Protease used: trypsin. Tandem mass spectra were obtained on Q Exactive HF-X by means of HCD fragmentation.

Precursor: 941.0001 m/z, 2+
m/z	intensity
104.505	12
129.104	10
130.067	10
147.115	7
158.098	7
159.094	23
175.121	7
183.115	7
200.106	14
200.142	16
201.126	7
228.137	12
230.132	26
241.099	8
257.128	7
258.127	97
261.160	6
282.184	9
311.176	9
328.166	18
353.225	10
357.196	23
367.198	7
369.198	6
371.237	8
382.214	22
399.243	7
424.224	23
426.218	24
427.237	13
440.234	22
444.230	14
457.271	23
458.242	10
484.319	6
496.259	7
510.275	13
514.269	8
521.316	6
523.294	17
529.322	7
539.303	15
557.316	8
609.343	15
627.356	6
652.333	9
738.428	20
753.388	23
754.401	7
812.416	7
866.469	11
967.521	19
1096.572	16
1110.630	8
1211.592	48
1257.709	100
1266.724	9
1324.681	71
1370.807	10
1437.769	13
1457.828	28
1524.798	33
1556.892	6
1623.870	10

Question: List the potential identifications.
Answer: WAVSIIDETITEVGGYK [0.99]

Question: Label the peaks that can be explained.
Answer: 147.115 -> y1, 367.198 -> y3, 424.224 -> y4, 523.294 -> y5, 652.333 -> y6, 753.388 -> y7, 866.469 -> y8, 967.521 -> y9, 1096.572 -> y10, 1211.592 -> y11, 1324.681 -> y12, 1437.769 -> y13, 1524.798 -> y14, 1623.870 -> y15, 258.127 -> b2, 357.196 -> b3, 444.230 -> b4, 557.316 -> b5, 129.104 -> y1-H2O, 426.218 -> b4-H2O, 539.303 -> b5-H2O, 230.132 -> a2, 529.322 -> a5, 183.115 -> SI-H2O internal, 201.126 -> SI internal, 159.094 -> immonium W

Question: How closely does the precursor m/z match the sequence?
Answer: The calculated value is m/z 940.9856, and the resulting error is +15.4 ppm.

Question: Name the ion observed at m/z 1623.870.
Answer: The peak at m/z 1623.870 is the ion y15, which here means the last 15 residues (VSIIDETITEVGGYK), charge 1+.

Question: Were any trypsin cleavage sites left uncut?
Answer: Missed cleavages: none.

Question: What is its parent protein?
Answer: Peptide chain release factor 1 (prfA, A0AB35G212, Leuconostoc gelidum), residues 143 to 159 (shared; other genes: 1).